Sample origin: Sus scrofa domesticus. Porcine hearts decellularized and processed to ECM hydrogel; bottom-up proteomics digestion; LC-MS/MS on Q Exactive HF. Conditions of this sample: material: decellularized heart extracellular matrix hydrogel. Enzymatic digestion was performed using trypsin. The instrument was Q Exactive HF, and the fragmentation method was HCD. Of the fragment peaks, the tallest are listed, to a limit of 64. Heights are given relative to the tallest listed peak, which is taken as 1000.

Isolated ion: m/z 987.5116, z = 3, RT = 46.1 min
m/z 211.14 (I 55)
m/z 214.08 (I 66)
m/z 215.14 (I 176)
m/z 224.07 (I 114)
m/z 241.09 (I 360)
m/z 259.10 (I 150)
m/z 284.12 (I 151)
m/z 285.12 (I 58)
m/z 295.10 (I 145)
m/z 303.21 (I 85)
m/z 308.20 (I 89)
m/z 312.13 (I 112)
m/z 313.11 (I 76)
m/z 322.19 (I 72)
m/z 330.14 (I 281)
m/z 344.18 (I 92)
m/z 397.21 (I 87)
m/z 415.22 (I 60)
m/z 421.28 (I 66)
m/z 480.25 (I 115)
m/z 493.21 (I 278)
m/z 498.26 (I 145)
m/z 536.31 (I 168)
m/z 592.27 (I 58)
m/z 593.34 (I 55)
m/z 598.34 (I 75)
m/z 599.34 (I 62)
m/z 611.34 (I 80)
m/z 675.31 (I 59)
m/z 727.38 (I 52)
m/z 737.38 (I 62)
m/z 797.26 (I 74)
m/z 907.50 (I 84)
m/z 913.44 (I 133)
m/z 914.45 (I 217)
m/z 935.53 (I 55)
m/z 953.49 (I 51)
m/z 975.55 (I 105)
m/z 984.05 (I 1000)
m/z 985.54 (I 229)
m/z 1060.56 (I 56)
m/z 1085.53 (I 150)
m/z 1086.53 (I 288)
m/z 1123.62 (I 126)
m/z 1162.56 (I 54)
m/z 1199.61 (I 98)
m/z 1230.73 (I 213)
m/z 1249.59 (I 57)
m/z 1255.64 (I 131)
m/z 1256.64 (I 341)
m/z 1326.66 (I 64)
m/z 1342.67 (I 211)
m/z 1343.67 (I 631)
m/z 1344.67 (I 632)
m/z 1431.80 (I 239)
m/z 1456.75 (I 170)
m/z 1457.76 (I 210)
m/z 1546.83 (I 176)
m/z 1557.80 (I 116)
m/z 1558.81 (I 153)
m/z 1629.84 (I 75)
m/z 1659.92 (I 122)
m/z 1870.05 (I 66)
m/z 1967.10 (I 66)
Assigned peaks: 241.09 is b2-H2O, 259.10 is b2, 303.21 is y2, 308.20 is internal PPI, 312.13 is b3-H2O, 313.11 is b3-NH3, 330.14 is b3, 421.28 is internal PPII, 493.21 is b4, 536.31 is internal PPIID, 592.27 is b5, 675.31 is b6-H2O, 907.50 is y7, 935.53 is y17++, 975.55 is y18-NH3++, 984.05 is y18++, 1230.73 is y10, 1431.80 is y13, 1546.83 is y14, 1659.92 is y15, 1870.05 is y17, 1967.10 is y18
Candidates:
#1 [Carbamidomethyl]-NSAYVTWDPPIIDGGSPIINYVVEKR	0.40